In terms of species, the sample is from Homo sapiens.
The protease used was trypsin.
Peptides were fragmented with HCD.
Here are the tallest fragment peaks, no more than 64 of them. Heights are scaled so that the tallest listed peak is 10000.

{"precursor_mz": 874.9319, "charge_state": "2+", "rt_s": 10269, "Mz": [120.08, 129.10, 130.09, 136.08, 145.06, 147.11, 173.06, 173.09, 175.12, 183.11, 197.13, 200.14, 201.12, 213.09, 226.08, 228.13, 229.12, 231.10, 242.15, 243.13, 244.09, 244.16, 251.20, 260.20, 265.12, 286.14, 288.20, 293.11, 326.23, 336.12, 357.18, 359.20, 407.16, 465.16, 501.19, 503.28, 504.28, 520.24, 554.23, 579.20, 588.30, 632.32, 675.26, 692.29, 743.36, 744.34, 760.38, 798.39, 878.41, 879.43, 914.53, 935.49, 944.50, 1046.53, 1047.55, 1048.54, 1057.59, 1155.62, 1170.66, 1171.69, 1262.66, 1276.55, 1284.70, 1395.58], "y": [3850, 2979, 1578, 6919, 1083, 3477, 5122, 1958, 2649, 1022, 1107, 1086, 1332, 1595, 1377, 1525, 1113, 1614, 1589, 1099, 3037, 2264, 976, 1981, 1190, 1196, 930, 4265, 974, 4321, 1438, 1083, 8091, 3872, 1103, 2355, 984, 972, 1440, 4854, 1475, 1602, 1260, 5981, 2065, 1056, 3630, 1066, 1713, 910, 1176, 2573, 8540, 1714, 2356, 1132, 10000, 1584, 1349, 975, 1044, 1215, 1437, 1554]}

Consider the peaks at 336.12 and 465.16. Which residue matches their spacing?
The separation is 129.04, consistent with glutamate (E) at residue mass 129.04.

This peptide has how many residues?
14 amino acid residues.

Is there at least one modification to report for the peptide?
Yes, report carbamylation on the N-terminus.

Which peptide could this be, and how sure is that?
[Carbamyl]-EYENIIALQENELK (99%)

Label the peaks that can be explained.
129.10 → y1-H2O
130.09 → y1-NH3
136.08 → imm Y
145.06 → a1
147.11 → y1
173.06 → b1
200.14 → NI-CO internal
226.08 → EN-H2O internal
228.13 → NI internal
242.15 → LQ internal
243.13 → EL internal
244.09 → EN internal
260.20 → y2
265.12 → YE-CO internal
293.11 → YE internal
336.12 → b2
357.18 → ENI internal
407.16 → YEN internal
465.16 → b3
501.19 → QENE internal
503.28 → y4
520.24 → YENI internal
579.20 → b4
632.32 → y5
675.26 → b5-NH3
692.29 → b5
743.36 → y6-NH3
760.38 → y6
944.50 → y8
1057.59 → y9
1170.66 → y10
1284.70 → y11

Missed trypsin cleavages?
None were missed.

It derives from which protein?
Nucleobindin-2 (NUCB2, P80303), residues 349 to 362.

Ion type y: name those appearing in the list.
y1, y2, y4, y5, y6, y8, y9, y10 and y11.

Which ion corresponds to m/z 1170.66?
What appears at m/z 1170.66 is y10, namely the last 10 residues (IIALQENELK), charge 1+.